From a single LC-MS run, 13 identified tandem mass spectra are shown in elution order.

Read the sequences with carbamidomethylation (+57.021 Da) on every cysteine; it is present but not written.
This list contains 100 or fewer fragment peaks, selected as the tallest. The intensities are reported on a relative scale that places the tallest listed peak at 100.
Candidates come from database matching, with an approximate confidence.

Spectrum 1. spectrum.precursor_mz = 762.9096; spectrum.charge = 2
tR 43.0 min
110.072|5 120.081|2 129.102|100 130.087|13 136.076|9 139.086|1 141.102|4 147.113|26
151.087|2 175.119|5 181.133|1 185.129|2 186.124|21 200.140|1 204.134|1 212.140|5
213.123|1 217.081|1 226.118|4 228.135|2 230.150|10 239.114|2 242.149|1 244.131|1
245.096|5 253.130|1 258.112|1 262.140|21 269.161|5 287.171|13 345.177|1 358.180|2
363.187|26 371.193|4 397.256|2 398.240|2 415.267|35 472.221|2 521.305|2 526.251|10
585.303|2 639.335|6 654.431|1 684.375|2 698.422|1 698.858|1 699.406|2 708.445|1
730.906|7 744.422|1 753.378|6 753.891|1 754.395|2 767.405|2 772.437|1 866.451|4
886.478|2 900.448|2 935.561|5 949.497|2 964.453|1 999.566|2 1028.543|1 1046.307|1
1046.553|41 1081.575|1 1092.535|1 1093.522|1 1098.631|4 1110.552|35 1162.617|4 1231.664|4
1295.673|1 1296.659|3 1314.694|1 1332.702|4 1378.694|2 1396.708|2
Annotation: y1-H2O 129.102, y1-NH3 130.087, imm(Y) 136.076, y1 147.113, internal GK 186.124, internal IN-CO 200.140, b2-H2O 212.140, b2-NH3 213.123, internal TD 217.081, internal IN 228.135, b2 230.150, y2-H2O 244.131, internal PM(ox) 245.096, y2 262.140, b3-H2O 269.161, b3 287.171, y3-H2O 345.177, internal PM(ox)I 358.180, y3 363.187, b4-H2O 397.256, b4-NH3 398.240, b4 415.267, internal PM(ox)IN 472.221, y4 526.251, internal PM(ox)INL 585.303, y5 639.335, y12++ 698.858, b7-CH4SO 708.445, precursor-CH4SO++ 730.906, y6 753.378, precursor-NH3++ 754.395, b7 772.437, y7 866.451, b8 886.478, y8-CH4SO 949.497, b9 999.566, y9-CH4SO 1046.553, y9-H2O 1092.535, y9-NH3 1093.522, b10-CH4SO 1098.631, y9 1110.552, b10 1162.617, y11-CH4SO 1231.664, y11 1295.673, b12 1378.694, y12 1396.708
Sequence: KTGKPM(ox)INLYTDK
Confidence: 99%
Alternative assignments: none in contention

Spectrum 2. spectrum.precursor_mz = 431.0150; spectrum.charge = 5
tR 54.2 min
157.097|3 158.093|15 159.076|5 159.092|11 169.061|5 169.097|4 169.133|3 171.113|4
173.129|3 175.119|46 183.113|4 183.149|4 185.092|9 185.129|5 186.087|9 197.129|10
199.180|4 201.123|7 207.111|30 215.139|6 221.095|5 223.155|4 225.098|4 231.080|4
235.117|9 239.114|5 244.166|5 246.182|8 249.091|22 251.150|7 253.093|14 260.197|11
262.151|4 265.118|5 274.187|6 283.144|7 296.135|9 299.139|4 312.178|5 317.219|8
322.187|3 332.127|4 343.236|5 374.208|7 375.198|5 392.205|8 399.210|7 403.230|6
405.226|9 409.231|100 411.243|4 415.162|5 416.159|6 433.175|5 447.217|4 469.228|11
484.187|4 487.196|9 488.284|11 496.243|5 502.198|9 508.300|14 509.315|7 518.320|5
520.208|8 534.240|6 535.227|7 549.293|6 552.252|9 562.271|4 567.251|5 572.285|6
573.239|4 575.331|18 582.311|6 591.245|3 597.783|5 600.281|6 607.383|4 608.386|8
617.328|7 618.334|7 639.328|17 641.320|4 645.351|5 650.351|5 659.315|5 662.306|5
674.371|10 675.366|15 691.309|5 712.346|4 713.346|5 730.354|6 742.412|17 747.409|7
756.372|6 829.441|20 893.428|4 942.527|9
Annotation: y1-NH3 158.093, y1 175.119, b2-CH4SO 185.092, a2 221.095, b2-H2O 231.080, b2 249.091, internal GTH 296.135, y2 312.178, b3-H2O 332.127, y3-NH3 392.205, y3 409.231, b4-H2O 433.175, y4 508.300, b5-H2O 520.208, y10-NH3++ 582.311, b6-H2O 591.245, y6 742.412, y7 829.441, y8 942.527
Sequence: M(ox)TTTSAAAYGTHLSPHVPHR
Confidence: 90%
Alternative assignments: none in contention

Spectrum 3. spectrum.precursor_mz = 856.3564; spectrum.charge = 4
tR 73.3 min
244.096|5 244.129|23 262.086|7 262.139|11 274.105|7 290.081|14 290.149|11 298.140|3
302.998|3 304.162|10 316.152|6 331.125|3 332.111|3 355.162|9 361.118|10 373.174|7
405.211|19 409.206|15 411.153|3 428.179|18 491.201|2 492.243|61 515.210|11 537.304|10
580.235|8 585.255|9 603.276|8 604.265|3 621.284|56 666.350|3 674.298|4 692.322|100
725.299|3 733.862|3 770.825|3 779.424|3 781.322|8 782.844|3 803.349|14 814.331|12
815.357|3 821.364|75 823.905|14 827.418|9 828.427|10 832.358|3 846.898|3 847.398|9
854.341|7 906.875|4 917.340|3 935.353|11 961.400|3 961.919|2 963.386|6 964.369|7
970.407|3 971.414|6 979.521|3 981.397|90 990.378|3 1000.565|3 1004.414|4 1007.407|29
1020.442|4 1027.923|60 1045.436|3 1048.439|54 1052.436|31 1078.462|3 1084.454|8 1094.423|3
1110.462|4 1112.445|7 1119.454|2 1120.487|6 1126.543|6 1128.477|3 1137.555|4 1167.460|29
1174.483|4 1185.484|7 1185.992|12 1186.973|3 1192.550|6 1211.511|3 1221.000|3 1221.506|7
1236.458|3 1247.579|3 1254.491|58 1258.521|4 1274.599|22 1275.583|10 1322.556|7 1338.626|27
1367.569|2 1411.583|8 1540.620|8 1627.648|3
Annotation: internal CT 262.086, internal SDA 274.105, internal CE 290.081, internal DIS-H2O 298.140, y2 304.162, internal DIS 316.152, internal SQD 331.125, b3 332.111, internal ACE 361.118, y3 405.211, internal PSQD 428.179, y8++ 491.201, y4 492.243, internal PEHES 580.235, y5-H2O 603.276, y5-NH3 604.265, y5 621.284, y6-H2O 674.298, y6 692.322, b13++ 770.825, y7-H2O 803.349, b14++ 814.331, y7 821.364, b15-NH3++ 854.341, b8-H2O 917.340, b8 935.353, b17-H2O++ 961.400, y8-H2O 963.386, y8-NH3 964.369, b17++ 970.407, y8 981.397, a9 1020.442, b18++ 1027.923, b9 1048.439, y9 1052.436, b19++ 1084.454, b20-NH3++ 1119.454, b10-NH3 1128.477, y10 1167.460, b21++ 1185.484, b21++ M+1 1185.992, b22++ 1221.000, b22++ M+1 1221.506, y11-H2O 1236.458, y11 1254.491, y12 1367.569, b12 1411.583, b13 1540.620, b14 1627.648
Sequence: SEDADRCTLPEHESPSQDISDACEAESTER picked at isotope +1
Confidence: 90%
Alternative assignments: none in contention

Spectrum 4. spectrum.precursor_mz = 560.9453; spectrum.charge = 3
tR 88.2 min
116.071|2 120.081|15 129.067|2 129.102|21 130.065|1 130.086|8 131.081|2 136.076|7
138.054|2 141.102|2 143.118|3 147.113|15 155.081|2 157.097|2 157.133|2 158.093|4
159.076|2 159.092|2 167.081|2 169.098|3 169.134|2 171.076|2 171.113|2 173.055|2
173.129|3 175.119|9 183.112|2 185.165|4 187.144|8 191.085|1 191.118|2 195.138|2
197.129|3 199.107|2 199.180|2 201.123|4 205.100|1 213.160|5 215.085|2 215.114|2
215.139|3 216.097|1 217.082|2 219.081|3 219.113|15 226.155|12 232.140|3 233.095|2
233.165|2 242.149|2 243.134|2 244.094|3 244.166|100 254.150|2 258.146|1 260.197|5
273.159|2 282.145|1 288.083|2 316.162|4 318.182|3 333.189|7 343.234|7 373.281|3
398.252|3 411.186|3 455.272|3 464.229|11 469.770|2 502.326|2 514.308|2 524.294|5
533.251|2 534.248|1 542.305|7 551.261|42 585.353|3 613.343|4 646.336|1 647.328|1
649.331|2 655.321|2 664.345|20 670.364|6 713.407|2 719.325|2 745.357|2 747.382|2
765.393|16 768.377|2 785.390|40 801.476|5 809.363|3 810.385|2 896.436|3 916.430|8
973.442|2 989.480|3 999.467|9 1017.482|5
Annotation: y1-NH3 158.093, y1 175.119, b4-NH3++ 191.118, y2-NH3 215.114, internal GSA 216.097, y2 232.140, internal AGL 242.149, internal AGD 244.094, internal LGS 258.146, y3-NH3 316.162, y3 333.189, b4 398.252, b5 455.272, y4 464.229, a6 514.308, b6-H2O 524.294, y5-H2O 533.251, b6 542.305, y5 551.261, b7 613.343, y6-H2O 646.336, y6 664.345, b8 670.364, y7-H2O 747.382, y7 765.393, b9 785.390, y8 896.436, b10 916.430, a11 989.480, b11-H2O 999.467, b11 1017.482
Sequence: RAGLGSAGDMTLSMTGR
Confidence: 99%
Alternative assignments: none in contention

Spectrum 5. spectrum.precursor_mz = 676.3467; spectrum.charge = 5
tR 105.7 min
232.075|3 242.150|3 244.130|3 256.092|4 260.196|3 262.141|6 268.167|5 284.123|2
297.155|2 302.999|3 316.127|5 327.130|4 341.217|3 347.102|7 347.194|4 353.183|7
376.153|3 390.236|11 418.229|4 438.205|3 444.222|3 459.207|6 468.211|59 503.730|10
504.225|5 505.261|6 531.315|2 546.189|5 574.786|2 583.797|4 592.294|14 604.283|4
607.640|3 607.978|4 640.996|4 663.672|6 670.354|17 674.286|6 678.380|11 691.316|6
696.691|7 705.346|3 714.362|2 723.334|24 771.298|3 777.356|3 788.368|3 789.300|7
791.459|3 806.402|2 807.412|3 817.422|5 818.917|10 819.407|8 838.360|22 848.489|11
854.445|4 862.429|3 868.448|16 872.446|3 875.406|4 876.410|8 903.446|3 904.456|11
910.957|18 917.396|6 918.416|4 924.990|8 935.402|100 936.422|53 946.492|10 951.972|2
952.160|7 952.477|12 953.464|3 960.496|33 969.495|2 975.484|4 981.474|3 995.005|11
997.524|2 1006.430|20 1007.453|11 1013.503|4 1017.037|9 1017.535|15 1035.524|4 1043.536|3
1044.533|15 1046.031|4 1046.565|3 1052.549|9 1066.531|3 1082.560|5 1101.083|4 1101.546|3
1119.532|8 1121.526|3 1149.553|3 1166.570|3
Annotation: y2-H2O 244.130, y2 262.141, b3 268.167, internal APD 284.123, internal PAAG 297.155, internal AGVL 341.217, internal PAPS 353.183, y3 390.236, y8-H2O++ 459.207, y8++ 468.211, y9++ 503.730, y4 505.261, internal PDMSD 546.189, y5 592.294, internal PGPTHN 604.283, y6 723.334, y16++ 806.402, y7 838.360, y25+++ 868.448, y18-NH3++ 904.456, y8-H2O 917.396, y8 935.402, y28+++ 952.160, y19-H2O++ 960.496, y19++ 969.495, y30+++ 1013.503, y21++ 1082.560, y10 1119.532
Sequence: AVPAPSPGPTHNSPELGRPPAAGVLAPDMSDKDK picked at isotope +1
Confidence: 90%
Alternative assignments: none in contention

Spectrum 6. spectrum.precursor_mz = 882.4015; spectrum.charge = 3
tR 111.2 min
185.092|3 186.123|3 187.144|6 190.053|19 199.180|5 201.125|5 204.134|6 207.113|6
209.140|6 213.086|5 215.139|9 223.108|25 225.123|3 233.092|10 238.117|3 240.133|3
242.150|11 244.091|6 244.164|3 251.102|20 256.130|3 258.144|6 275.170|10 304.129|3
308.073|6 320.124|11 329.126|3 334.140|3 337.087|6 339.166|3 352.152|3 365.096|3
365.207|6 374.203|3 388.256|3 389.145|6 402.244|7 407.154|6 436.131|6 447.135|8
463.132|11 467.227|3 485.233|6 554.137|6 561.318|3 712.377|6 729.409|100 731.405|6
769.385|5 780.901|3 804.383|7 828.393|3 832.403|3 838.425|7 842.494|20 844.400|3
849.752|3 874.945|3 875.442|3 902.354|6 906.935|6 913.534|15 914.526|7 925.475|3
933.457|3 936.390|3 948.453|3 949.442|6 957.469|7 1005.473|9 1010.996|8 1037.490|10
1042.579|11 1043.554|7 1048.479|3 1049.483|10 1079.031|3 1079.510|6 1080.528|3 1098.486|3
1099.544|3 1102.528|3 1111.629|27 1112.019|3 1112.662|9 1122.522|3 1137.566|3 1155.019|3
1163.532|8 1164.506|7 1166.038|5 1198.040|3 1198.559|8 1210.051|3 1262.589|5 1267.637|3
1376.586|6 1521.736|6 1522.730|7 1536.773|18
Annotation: a2 223.108, b2-H2O 233.092, b2 251.102, b3-H2O 320.124, internal PAC 329.126, y6++ 365.207, b4-H2O 407.154, y4 561.318, y6-NH3 712.377, y6 729.409, y13++ 780.901, y14++ 838.425, y7 842.494, y15-CH4SO++ 874.945, y15-CH4SO++ M+1 875.442, b15++ 902.354, y15++ 906.935, y8 913.534, y16-CH4SO++ 925.475, y16-H2O++ 948.453, y16++ 957.469, y17++ 1037.490, y9 1042.579, y20++ 1198.040
Sequence: YSSSFCTHDRNTM(ox)EALPACLLR
Confidence: 99%
Alternative assignments: none in contention

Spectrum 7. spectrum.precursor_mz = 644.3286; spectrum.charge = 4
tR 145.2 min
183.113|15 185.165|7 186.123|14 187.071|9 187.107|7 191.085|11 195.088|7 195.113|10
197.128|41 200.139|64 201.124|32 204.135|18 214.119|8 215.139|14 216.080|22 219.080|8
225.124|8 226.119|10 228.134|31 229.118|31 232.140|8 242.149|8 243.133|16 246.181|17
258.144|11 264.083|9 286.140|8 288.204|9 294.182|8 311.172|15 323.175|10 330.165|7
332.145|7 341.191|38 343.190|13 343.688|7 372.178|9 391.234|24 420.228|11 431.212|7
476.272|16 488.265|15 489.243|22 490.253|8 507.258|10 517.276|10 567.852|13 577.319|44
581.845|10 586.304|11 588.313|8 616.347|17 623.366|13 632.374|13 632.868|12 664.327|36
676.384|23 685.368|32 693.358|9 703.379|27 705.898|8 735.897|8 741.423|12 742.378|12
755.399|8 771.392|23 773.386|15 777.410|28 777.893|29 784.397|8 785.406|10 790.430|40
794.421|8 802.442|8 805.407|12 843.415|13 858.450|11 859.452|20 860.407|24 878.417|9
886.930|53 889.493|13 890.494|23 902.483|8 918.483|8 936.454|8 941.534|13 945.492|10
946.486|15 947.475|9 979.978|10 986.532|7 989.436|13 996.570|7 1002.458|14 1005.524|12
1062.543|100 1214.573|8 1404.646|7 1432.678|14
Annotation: y2-H2O 186.123, y2-NH3 187.107, b2 197.128, y2 204.135, b3 294.182, y3 341.191, b4 391.234, y4 488.265, internal PPPQS 507.258, internal PPPPQ 517.276, b6 616.347, b7-H2O 685.368, b7 703.379, y12++ 742.378, y6 771.392, y13++ 777.893, b8-NH3 785.406, b8 802.442, y14++ 843.415, y15-NH3++ 878.417, y15++ 886.930, b9 889.493, y16++ 936.454, y17++ 979.978
Sequence: VPPPPQSVSMAEQLRGEPWFHGK
Confidence: 99%
Alternative assignments: none in contention

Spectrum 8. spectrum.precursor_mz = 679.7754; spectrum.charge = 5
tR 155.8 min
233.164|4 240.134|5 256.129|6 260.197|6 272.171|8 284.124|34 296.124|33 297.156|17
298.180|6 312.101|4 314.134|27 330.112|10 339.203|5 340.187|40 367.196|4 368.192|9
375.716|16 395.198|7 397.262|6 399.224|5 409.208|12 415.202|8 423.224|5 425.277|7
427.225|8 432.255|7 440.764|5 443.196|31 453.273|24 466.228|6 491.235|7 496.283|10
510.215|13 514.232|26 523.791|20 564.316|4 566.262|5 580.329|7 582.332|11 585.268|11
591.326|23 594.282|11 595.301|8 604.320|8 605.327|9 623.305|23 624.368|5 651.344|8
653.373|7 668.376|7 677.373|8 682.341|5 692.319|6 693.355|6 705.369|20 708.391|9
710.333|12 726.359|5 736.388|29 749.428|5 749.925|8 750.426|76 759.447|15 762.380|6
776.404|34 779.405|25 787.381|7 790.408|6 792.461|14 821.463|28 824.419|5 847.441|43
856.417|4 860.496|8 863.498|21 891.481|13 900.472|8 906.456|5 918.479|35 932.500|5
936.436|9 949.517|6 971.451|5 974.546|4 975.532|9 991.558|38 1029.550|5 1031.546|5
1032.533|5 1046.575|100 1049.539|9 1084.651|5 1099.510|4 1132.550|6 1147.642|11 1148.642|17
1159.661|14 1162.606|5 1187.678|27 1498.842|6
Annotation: internal PAA 240.134, y2 260.197, internal PGE 284.124, internal PES-H2O 296.124, internal AQP 297.156, internal PES 314.134, internal LPQ 339.203, internal PEI 340.187, internal PAAQ 368.192, y7++ 375.716, internal PVPE 423.224, b9++ 432.255, internal PEIL 453.273, internal PEPAA 466.228, internal PANAH 491.235, b10++ 496.283, y10++ 523.791, internal PAAQPV 564.316, y11++ 580.329, y5 582.332, internal PANAHL 604.320, internal PGEPEI 623.305, b6 624.368, y6 653.373, y14++ 749.925, y7 750.426, b8 792.461, y8 821.463, b9 863.498, y17++ 891.481, y9-NH3 932.500, y9 949.517, b10 991.558, y10-NH3 1029.550, y10 1046.575, y11 1159.661, b12 1187.678, y14 1498.842
Sequence: VLGKPEPAAQPVPESLPGEPEILPQAPANAHLK
Confidence: 99%
Alternative assignments: none in contention

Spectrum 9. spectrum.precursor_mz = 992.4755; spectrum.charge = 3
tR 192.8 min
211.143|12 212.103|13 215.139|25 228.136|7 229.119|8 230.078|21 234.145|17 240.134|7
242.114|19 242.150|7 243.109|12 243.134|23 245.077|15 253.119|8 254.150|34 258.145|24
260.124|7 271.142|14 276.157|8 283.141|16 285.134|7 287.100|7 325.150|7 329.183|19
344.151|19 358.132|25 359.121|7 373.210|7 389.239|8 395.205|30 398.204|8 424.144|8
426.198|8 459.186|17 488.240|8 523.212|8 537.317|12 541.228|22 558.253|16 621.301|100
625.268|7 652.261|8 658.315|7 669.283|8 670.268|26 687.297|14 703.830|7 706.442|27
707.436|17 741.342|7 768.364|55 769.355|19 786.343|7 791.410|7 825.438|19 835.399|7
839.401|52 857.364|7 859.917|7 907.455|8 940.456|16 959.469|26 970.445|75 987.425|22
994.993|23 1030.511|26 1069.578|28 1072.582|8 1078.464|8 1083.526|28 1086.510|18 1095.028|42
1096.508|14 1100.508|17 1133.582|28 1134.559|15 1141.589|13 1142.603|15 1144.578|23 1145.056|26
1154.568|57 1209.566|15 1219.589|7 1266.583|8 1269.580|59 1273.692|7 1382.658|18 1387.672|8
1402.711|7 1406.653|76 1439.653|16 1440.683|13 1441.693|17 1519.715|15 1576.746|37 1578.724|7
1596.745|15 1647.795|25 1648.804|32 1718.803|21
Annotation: internal EV 229.119, internal ND 230.078, internal AGI 242.150, internal AGN 243.109, internal DE 245.077, b3-H2O 254.150, internal AAQ 271.142, internal GND 287.100, b4 329.183, internal NDE 359.121, y3 395.205, b5-NH3 426.198, b6-NH3 541.228, b6 558.253, y5 621.301, b7-H2O 669.283, b7-NH3 670.268, b7 687.297, y12++ 703.830, y6 768.364, y7 839.401, y16++ 859.917, y18++ 959.469, y8 970.445, y19++ 994.993, y20++ 1030.511, y9 1083.526, y21-NH3++ 1086.510, y21++ 1095.028, y22++ 1144.578, y10 1154.568, y24++ 1266.583, y11 1269.580, y27++ 1387.672, y12 1406.653, y13 1519.715, y14 1576.746, y15 1647.795, y15 M+1 1648.804, y16 1718.803
Sequence: VTAGNDEVEAAAQAAGIHDAIMAFPEGYR picked at isotope +1
Confidence: 90%
Alternative assignments: none in contention

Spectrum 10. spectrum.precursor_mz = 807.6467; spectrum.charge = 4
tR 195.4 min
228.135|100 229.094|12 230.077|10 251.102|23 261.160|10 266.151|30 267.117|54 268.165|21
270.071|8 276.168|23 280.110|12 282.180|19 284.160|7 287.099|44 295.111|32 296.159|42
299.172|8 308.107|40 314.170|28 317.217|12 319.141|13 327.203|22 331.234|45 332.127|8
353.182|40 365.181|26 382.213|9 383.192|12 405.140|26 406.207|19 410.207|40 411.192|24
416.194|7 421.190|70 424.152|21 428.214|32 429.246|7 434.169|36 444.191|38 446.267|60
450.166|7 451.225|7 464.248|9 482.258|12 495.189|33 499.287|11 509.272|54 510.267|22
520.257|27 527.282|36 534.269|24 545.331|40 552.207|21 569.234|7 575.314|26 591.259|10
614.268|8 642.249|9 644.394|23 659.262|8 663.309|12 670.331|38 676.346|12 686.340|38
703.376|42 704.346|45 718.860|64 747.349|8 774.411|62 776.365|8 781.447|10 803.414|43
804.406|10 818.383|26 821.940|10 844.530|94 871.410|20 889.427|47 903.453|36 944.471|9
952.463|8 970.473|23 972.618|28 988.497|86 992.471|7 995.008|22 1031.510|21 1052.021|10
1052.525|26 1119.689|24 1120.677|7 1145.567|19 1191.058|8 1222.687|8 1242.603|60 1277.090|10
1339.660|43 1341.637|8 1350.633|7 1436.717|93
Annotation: internal VPS-H2O 266.151, internal AVP 268.165, y2 276.168, b3-H2O 282.180, internal VPS 284.160, internal PPPN 406.207, internal CFL 421.190, internal QEAV 428.214, y4-NH3 429.246, internal PSVC 444.191, y4 446.267, internal VCFL 520.257, internal PPPNQ 534.269, y5 575.314, internal PSVCF 591.259, internal PPPNQE 663.309, y12++ 670.331, y6-NH3 686.340, y6 703.376, internal PSVCFL 704.346, y13++ 718.860, b8 747.349, y7 774.411, b9 818.383, b10-H2O 871.410, b10 889.427, y8 903.453, b11-H2O 970.473, b11 988.497, y9 1031.510, y10 1145.567, y11 1242.603, y12 1339.660, y13 1436.717
Sequence: VLSSSGSEAAVPSVCFLVPPPNQEAQEAVTR picked at isotope +1
Confidence: 90%
Alternative assignments: none in contention

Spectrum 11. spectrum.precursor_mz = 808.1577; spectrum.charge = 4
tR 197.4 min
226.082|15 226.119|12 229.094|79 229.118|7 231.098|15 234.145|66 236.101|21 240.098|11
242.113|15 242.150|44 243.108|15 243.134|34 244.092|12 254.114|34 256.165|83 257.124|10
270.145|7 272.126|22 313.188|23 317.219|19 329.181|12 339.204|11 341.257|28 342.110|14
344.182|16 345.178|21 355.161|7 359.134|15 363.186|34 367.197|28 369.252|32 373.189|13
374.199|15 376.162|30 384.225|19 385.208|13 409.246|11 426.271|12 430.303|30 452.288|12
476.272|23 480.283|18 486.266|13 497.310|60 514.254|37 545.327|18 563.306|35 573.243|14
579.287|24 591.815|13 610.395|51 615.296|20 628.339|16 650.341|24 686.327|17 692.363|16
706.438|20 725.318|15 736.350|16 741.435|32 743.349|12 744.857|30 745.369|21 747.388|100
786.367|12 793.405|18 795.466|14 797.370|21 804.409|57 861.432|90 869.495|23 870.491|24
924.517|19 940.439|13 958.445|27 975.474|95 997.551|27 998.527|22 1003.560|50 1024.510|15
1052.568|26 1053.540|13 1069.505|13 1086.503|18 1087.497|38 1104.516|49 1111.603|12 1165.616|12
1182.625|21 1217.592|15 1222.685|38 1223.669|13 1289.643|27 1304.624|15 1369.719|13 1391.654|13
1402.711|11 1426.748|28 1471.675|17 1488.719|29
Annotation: internal EN-H2O 226.082, internal NGG 229.094, internal ET 231.098, y2 234.145, internal GPS 242.113, internal LQ 242.150, internal QN 243.108, internal LE 243.134, internal EN 244.092, internal PSS-H2O 254.114, b3 256.165, internal QQ 257.124, internal PSS 272.126, internal ALQ 313.188, internal SQL 329.181, a4 341.257, internal LET 344.182, y3-H2O 345.178, y3 363.186, b4 369.252, internal QLM 373.189, y7++ 374.199, internal AALQ 384.225, internal PSSL 385.208, internal ALQL 426.271, y4 476.272, b5-NH3 480.283, b5 497.310, internal PSSLE 514.254, y5 563.306, b6 610.395, y6 650.341, y15-NH3++ 736.350, b7 741.435, y15++ 744.857, y7 747.388, y16-H2O++ 786.367, y8 804.409, y9 861.432, b8 869.495, b8 M+1 870.491, y10-NH3 958.445, y10 975.474, b9 997.551, y11-H2O 1086.503, y11-NH3 1087.497, y11 1104.516, b10 1111.603, b11-NH3 1165.616, b11 1182.625, y12 1217.592, y13 1304.624, y14 1391.654, y15-NH3 1471.675, y15 1488.719
Sequence: LAALQLMQQNASQLETPSSLENGGPSSLESK picked at isotope +1
Confidence: 90%
Alternative assignments: none in contention

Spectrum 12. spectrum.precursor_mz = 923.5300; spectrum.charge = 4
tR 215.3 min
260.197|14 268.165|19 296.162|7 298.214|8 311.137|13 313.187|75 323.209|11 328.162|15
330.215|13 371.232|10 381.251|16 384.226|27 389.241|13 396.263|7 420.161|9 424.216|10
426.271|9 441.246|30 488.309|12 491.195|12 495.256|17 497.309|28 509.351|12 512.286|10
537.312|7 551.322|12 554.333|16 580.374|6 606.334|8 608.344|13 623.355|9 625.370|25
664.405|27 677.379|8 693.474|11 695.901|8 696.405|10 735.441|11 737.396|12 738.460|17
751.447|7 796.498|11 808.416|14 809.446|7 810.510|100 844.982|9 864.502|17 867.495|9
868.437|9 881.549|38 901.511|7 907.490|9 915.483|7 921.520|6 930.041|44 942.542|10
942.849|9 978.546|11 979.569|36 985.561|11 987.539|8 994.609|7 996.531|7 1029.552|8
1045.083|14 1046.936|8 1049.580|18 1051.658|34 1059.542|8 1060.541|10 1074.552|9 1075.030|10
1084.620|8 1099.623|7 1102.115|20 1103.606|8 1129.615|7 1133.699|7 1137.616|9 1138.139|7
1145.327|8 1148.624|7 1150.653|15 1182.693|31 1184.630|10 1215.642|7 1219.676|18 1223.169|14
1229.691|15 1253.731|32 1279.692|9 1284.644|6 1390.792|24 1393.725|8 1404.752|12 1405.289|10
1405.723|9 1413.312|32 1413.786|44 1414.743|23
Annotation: y2 260.197, internal PGL 268.165, b3-NH3 296.162, internal LAL 298.214, b3 313.187, internal PPK 323.209, internal QAQ 328.162, y3-H2O 371.232, internal PGLI 381.251, internal AQLA 384.226, y3 389.241, internal LKPG 396.263, b4-NH3 424.216, internal QLAL 426.271, b4 441.246, y4 488.309, b5-NH3 537.312, internal PPKVE 551.322, b5 554.333, b6-NH3 608.344, b6 625.370, internal PPKVEL 664.405, y13++ 695.901, y13++ M+1 696.405, b7 738.460, y7 810.510, y16++ 844.982, b17++ 867.495, y8 881.549, y17++ 901.511, y18-NH3++ 921.520, y18++ 930.041, y19++ 979.569, y20++ 1045.083, y10 1051.658, y21++ 1102.115, b11 1133.699, y22++ 1137.616, y34+++ 1150.653, y11 1182.693, b24++ 1219.676, y24++ 1223.169, y12 1253.731, y25++ 1279.692, y13 1390.792, y28-NH3++ 1404.752
Sequence: IQAQLALKPGLIGNANMVGLANLHAMGIAPPKVELK
Confidence: 99%
Alternative assignments: none in contention

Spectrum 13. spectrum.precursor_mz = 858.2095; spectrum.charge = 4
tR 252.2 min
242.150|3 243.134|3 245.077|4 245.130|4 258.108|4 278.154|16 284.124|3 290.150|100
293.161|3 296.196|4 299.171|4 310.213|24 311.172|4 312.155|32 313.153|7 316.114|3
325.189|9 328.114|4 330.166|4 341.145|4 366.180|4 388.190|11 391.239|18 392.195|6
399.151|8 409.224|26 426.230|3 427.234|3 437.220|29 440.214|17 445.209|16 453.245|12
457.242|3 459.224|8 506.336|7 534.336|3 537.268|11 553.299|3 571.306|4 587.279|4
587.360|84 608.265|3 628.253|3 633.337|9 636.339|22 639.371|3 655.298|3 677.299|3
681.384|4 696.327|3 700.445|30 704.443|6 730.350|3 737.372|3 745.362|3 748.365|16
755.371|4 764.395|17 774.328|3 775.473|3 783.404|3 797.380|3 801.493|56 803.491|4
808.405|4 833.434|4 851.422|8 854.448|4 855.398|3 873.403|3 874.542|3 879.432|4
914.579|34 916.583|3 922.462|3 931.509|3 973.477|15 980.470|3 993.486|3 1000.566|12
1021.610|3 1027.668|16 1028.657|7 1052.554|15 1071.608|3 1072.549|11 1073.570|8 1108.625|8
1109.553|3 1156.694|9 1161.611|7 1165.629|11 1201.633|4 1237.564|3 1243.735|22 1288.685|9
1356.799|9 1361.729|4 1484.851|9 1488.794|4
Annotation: internal QL 242.150, internal EL 243.134, internal DE 245.077, internal FP 245.130, internal AAD 258.108, y2 278.154, b3 290.150, internal AVQ 299.171, internal LPV 310.213, internal PVD 312.155, internal ADE 316.114, internal PQV 325.189, internal LSE 330.166, internal DPQ 341.145, internal FAF 366.180, y3 391.239, a4 409.224, b4 437.220, internal VDPQ 440.214, internal PQVQ 453.245, internal FPVD 459.224, internal PVDPQ 537.268, y5 587.360, b6 633.337, internal PVDPQV 636.339, y6 700.445, b7-H2O 730.350, b7 748.365, y7 801.493, y8 914.579, b9 973.477, y18++ 1000.566, y9 1027.668, y20++ 1071.608, b10 1072.549, y10 1156.694, y11 1243.735, y12 1356.799
Sequence: AFAFPVDPQVQSAADETAVQLSELLTLPVLMK picked at isotope +1
Confidence: 90%
Alternative assignments: none in contention

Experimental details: Material from Homo sapiens was analysed. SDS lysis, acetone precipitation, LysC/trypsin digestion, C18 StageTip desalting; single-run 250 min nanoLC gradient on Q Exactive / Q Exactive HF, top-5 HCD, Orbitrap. Sample conditions: material: cell line; strain: OVCAR5. Proteolytic enzyme: trypsin. Method used for fragmentation: HCD.